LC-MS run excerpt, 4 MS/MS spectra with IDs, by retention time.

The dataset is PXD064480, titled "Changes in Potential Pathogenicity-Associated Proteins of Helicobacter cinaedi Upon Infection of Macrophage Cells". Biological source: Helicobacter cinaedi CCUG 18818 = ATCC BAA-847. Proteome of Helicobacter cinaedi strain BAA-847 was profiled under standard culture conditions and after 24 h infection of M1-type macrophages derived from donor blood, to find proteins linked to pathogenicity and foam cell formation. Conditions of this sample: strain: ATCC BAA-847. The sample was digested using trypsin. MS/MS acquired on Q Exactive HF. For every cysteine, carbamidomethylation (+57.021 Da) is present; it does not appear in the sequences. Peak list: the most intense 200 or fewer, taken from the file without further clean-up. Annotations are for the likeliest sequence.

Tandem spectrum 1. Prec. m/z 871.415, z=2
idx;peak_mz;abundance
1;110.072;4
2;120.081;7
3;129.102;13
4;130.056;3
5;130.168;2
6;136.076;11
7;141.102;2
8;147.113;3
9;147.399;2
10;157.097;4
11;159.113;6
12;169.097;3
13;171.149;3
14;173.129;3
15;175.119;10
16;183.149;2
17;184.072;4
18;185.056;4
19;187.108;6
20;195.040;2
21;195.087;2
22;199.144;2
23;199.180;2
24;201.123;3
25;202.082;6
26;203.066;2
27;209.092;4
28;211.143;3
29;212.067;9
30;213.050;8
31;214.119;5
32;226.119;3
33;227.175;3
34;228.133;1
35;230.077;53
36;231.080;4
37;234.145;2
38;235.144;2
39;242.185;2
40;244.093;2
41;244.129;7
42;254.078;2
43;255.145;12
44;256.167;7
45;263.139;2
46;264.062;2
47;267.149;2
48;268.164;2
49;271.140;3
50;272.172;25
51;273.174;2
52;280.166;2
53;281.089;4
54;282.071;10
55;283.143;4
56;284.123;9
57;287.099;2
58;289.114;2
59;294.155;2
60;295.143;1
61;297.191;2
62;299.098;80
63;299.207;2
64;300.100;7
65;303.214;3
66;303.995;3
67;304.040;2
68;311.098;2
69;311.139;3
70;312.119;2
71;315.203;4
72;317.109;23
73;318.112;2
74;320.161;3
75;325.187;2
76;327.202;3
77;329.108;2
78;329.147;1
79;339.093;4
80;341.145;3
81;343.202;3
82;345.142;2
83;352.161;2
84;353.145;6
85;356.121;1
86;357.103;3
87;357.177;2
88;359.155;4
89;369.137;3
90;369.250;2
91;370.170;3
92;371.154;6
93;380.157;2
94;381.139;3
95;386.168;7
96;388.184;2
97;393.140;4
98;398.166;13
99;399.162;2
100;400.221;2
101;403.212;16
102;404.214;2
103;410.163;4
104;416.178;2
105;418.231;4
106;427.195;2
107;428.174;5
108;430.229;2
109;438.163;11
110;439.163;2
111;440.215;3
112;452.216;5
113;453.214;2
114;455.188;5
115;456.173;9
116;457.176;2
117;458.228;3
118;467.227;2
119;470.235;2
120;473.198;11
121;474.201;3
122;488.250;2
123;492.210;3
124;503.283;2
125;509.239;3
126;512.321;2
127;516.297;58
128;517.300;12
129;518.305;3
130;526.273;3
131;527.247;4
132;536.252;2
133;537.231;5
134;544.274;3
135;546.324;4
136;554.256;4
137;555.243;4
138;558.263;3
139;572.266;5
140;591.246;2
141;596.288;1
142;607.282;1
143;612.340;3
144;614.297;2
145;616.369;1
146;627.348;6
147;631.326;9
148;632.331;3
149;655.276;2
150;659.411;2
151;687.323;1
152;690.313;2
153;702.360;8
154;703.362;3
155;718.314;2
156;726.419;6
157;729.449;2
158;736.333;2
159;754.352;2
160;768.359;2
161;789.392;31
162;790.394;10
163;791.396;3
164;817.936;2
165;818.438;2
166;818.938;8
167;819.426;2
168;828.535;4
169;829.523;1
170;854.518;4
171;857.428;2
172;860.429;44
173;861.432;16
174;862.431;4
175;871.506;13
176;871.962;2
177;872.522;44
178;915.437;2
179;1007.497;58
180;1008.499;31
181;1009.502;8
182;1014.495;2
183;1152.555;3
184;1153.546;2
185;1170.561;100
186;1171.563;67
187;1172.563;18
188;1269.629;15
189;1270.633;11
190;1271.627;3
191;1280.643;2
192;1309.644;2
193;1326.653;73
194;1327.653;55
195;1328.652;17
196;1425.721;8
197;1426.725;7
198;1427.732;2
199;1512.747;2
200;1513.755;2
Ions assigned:
175.119	y1 +R
272.172	y2 +P
403.212	y3 +M
516.297	y4 +I
631.326	y5 +D
702.360	y6 +A
789.392	y7 +S
860.429	y8 +A
1007.497	y9 +F
1170.561	y10 +Y
1269.629	y11 +V
1326.653	y12 +G
1425.721	y13 +V
1512.747	y14 +S
230.077	b2 +ND
317.109	b3 +S
416.178	b4 +V
473.198	b5 +G
572.266	b6 +V
255.145	y2-NH3
614.297	y5-NH3
1152.555	y10-H2O
212.067	b2-H2O
213.050	b2-NH3
299.098	b3-H2O
398.166	b4-H2O
455.188	b5-H2O
456.173	b5-NH3
554.256	b6-H2O
555.243	b6-NH3
202.082	a2
289.114	a3
388.184	a4
544.274	a6
129.102	int. VG-CO
157.097	int. VG
159.113	int. SV-CO
169.097	int. SV-H2O
185.056	int. DS-H2O
187.108	int. SV
203.066	int. DS
226.119	int. SVG-H2O
235.144	int. VY-CO
244.129	int. SVG
256.167	int. VGV
263.139	int. VY
283.143	int. YF-CO
311.139	int. YF
320.161	int. GVY
345.142	int. ASAD
359.155	int. DSVG
467.227	int. GVYF
120.081	imm. F
136.076	imm. Y
231.080	b2 M+1
273.174	y2 M+1
300.100	b3-H2O M+1
318.112	b3 M+1
404.214	y3 M+1
457.176	b5-NH3 M+1
474.201	b5 M+1
517.300	y4 M+1
518.305	y4 M+2
632.331	y5 M+1
703.362	y6 M+1
790.394	y7 M+1
791.396	y7 M+2
861.432	y8 M+1
862.431	y8 M+2
1008.499	y9 M+1
1009.502	y9 M+2
1171.563	y10 M+1
1172.563	y10 M+2
1270.633	y11 M+1
1271.627	y11 M+2
1327.653	y12 M+1
1328.652	y12 M+2
1426.725	y13 M+1
1427.732	y13 M+2
1513.755	y14 M+1
Best match: NDSVGVYFASADIMPR (confident)
Mods: none
Cleavages seen: 14 of 15
Protein match: Polyphosphate kinase (ppk, A0AAI8MNP2)
Residues: 591-606
Taxon: Helicobacter cinaedi
Measured neutral mass: 1740.815 Da

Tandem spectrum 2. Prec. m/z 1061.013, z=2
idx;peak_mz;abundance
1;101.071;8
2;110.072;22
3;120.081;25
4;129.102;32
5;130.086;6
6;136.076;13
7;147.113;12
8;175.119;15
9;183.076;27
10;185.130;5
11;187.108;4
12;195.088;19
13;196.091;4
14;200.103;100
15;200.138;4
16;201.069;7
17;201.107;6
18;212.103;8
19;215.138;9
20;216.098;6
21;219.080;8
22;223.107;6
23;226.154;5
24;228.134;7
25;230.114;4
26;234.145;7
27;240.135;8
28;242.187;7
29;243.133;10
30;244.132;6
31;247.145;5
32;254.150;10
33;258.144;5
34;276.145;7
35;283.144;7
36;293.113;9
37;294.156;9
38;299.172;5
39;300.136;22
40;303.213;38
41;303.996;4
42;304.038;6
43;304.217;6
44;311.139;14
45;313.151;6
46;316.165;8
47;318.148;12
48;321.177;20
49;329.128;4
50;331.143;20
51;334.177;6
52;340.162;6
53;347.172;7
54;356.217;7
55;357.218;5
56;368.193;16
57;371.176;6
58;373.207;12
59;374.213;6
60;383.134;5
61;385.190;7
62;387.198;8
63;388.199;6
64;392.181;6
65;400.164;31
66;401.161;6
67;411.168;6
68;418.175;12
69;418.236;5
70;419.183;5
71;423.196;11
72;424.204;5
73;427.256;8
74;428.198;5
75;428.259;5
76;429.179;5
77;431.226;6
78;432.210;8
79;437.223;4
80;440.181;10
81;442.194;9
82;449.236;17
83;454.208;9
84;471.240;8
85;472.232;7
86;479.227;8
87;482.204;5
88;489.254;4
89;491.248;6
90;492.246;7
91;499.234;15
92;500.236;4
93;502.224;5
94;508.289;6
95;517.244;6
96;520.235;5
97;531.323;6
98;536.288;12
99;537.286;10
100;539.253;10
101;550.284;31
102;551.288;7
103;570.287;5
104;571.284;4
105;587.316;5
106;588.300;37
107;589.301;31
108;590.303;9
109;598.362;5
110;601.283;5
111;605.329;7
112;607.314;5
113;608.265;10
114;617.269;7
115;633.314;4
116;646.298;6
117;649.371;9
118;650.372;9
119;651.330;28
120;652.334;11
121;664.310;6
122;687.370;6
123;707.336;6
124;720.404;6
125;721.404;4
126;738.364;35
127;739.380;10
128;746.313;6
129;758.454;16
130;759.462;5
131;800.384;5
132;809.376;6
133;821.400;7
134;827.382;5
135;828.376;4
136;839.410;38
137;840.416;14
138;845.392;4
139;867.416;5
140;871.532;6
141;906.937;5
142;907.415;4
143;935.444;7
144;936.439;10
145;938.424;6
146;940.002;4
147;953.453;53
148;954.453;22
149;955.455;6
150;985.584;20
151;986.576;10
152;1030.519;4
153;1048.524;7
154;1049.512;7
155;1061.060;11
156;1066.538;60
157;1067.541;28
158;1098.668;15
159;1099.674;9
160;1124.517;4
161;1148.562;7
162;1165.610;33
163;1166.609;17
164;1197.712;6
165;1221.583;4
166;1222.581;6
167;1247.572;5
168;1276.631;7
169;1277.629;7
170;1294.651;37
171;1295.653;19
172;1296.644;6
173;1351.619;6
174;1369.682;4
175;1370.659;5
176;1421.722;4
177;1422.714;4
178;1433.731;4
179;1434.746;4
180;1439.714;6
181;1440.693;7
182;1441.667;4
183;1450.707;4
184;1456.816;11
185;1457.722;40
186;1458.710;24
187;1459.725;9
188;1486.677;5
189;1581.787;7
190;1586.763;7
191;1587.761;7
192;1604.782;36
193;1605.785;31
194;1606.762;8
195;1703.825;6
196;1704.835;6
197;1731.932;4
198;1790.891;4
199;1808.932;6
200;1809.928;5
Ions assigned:
147.113	y1 +K
234.145	y2 +S
321.177	y3 +S
449.236	y4 +Q
550.284	y5 +T
651.330	y6 +T
738.364	y7 +S
839.410	y8 +T
953.453	y9 +N
1066.538	y10 +L
1165.610	y11 +V
1294.651	y12 +E
1457.722	y13 +Y
1604.782	y14 +F
1790.891	y16 +SV
200.103	b2 +AQ
331.143	b3 +M
418.175	b4 +S
517.244	b5 +V
664.310	b6 +F
827.382	b7 +Y
129.102	y1-H2O
130.086	y1-NH3
431.226	y4-H2O
432.210	y4-NH3
821.400	y8-H2O
935.444	y9-H2O
1048.524	y10-H2O
1049.512	y10-NH3
1276.631	y12-H2O
1439.714	y13-H2O
1440.693	y13-NH3
1586.763	y14-H2O
1587.761	y14-NH3
183.076	b2-NH3
400.164	b4-H2O
499.234	b5-H2O
646.298	b6-H2O
187.108	int. SV
200.138	int. LN-CO
201.069	int. MS-H2O
212.103	int. TQ-H2O
216.098	int. NT
219.080	int. MS
228.134	int. LN
230.114	int. TQ
247.145	int. VF
283.144	int. FY-CO
293.113	int. YE
300.136	int. MSV-H2O
311.139	int. FY
316.165	int. SVF-H2O
318.148	int. MSV
334.177	int. SVF
392.181	int. YEV
440.181	int. FYE
539.253	int. VFYE
101.071	imm. Q
120.081	imm. F
136.076	imm. Y
201.107	b2 M+1
419.183	b4 M+1
500.236	b5-H2O M+1
551.288	y5 M+1
652.334	y6 M+1
840.416	y8 M+1
954.453	y9 M+1
955.455	y9 M+2
1067.541	y10 M+1
1166.609	y11 M+1
1277.629	y12-H2O M+1
1295.653	y12 M+1
1605.785	y14 M+1
Best match: AQMSVFYEVLNTSTTQSSK (confident)
Mods: none
Cleavages seen: 17 of 18
Protein match: Uncharacterized protein (HCBAA847_2358, A0AAI8MPW0)
Residues: 146-164
Taxon: Helicobacter cinaedi
Measured neutral mass: 2120.011 Da
Probably co-isolated: HGVELIATVGEFDPNLHECLMQVPSQEK/3 at m/z 1059.85, with b2 195.088, b3 294.156, b4 423.196, y4 491.248, y5 588.300, b6 649.371, y6 687.370, b7 720.404

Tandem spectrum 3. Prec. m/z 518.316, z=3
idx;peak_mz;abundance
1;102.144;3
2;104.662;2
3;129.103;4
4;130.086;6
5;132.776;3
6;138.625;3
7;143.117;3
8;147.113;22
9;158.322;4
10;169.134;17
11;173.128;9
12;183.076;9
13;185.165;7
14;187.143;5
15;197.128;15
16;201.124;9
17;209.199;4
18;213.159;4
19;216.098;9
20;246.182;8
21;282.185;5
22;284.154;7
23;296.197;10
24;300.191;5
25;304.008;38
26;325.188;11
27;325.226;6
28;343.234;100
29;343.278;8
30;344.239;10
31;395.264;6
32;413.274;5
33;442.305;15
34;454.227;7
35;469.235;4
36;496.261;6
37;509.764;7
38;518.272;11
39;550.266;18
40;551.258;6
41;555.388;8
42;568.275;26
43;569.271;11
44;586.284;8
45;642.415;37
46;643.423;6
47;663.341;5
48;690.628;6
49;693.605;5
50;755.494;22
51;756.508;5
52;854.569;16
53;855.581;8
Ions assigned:
147.113	y1 +K
246.182	y2 +V
343.234	y3 +P
442.305	y4 +V
555.388	y5 +L
642.415	y6 +S
854.569	y8 +VL
586.284	b6
129.103	y1-H2O
130.086	y1-NH3
325.226	y3-H2O
183.076	b2-H2O
568.275	b6-H2O
169.134	int. VP-CO
173.128	int. LS-CO
185.165	int. IV-CO
197.128	int. VP
201.124	int. LS
213.159	int. IV
216.098	int. NT
296.197	int. VPV
300.191	int. VLS
413.274	int. IVLS
344.239	y3 M+1
643.423	y6 M+1
Best match: EAGLNTIVLSLVPVK (confident)
Mods: none
Cleavages seen: 8 of 14
Protein match: Fumarate reductase flavoprotein subunit (frdA, A0AAI8MPC7)
Residues: 26-40
Taxon: Helicobacter cinaedi
Measured neutral mass: 1551.926 Da

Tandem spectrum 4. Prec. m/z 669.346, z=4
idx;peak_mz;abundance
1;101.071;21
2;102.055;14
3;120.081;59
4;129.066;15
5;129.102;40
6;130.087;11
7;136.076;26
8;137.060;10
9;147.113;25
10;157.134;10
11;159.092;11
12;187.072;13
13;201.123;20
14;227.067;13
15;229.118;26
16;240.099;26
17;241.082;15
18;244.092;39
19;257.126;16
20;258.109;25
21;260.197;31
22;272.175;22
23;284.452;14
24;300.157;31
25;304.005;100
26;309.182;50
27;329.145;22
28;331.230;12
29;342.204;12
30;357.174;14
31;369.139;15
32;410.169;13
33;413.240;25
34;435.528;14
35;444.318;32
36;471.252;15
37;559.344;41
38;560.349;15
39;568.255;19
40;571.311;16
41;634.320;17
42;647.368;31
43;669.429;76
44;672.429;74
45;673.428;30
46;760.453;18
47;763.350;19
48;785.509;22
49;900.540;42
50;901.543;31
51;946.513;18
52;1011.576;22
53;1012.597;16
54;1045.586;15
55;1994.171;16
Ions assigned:
147.113	y1 +K
260.197	y2 +L
331.230	y3 +A
444.318	y4 +L
559.344	y5 +D
672.429	y6 +L
785.509	y7 +L
900.540	y8 +D
634.320	b5
129.102	y1-H2O
130.087	y1-NH3
1011.576	y9-NH3
300.157	int. DLA
329.145	int. QEA
342.204	int. DLL
357.174	int. QVE
413.240	int. LDLA
101.071	imm. Q
102.055	imm. E
136.076	imm. Y
560.349	y5 M+1
673.428	y6 M+1
901.543	y8 M+1
Best match: YKDQVEQDAQQEAIQDLLDLALK (fairly confident)
Mods: none
Cleavages seen: 9 of 22
Protein match: Trigger factor (tig, A0AAI8ML35)
Residues: 58-80
Taxon: Helicobacter cinaedi
Measured neutral mass: 2673.355 Da